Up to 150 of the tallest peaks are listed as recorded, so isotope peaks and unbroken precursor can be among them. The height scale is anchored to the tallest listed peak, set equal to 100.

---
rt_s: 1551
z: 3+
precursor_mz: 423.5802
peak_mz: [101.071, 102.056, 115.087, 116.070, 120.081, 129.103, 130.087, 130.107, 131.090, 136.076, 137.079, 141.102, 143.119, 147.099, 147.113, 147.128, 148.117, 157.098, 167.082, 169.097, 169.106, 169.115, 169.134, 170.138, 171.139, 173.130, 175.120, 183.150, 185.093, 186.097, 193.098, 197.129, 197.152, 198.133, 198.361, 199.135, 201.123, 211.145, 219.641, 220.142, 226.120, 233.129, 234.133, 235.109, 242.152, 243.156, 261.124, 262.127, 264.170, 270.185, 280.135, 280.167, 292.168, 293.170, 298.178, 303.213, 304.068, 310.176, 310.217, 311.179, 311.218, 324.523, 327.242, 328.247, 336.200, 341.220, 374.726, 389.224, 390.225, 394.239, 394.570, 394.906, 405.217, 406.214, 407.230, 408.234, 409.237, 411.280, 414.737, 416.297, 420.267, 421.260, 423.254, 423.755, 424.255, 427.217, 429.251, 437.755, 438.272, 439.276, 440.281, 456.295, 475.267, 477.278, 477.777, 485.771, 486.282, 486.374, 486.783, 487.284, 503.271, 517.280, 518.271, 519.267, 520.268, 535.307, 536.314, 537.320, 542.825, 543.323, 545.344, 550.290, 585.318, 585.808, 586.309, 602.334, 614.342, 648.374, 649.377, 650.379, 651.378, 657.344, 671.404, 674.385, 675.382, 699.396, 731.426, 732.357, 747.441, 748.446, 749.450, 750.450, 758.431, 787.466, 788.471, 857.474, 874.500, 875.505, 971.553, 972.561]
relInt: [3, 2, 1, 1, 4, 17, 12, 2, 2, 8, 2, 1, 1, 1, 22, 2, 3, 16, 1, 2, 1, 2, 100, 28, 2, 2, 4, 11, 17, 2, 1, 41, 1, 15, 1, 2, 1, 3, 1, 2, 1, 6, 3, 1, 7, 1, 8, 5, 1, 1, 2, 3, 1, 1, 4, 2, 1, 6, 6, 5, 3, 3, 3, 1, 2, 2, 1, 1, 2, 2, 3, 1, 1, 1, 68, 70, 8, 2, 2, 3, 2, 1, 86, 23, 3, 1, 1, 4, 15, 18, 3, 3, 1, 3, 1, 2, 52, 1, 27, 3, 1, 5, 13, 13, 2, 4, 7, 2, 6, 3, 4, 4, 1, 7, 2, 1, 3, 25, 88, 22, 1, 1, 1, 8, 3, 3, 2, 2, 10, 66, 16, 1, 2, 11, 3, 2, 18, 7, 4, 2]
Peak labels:
102.056  Imm-E
157.098  a2
167.082  b2-H2O
175.120  y1
185.093  b2
186.097  b2 isotope
264.170  y4-H2O^2
270.185  a3
280.167  b3-H2O
298.178  b3
303.213  y2
324.523  y8^3
394.239  y6^2
394.570  y10^3
394.906  y10^3 isotope
416.297  y3
437.755  y7^2
477.278  y8-H2O^2
477.777  y8-H2O^2 isotope
486.282  y8^2
486.783  y8^2 isotope
487.284  y8^2 2nd isotope
542.825  y9^2
543.323  y9^2 isotope
545.344  y4
674.385  y5
787.466  y6
788.471  y6 isotope
857.474  y7-NH3
874.500  y7
875.505  y7 isotope
971.553  y8
972.561  y8 isotope
Candidate sequences:
#1 SPLPSLEELKR - very strong, 99%
Elemental formula: C56H97N15O18
Monoisotopic mass: 1267.7136 Da
Bond coverage: 10 of 10
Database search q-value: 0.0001
Source protein: Uncharacterized protein (SAMN02745219_01085, A0A1M6E0V1)
Observed mass: 1267.719 Da
Stretches of unproven order: none

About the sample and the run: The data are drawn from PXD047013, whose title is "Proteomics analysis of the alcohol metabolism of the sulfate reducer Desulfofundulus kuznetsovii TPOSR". The material is from Desulfofundulus sp. TPOSR. Recorded for this sample: strain: TPOSR (DSM 110707); genome: GCF_011393055.1; material: cells; treatment: lactate (20 mM) as electron donor; time: mid-exponential phase. Cleavage enzyme: trypsin. Instrument: Orbitrap Exploris 480; fragmentation: HCD.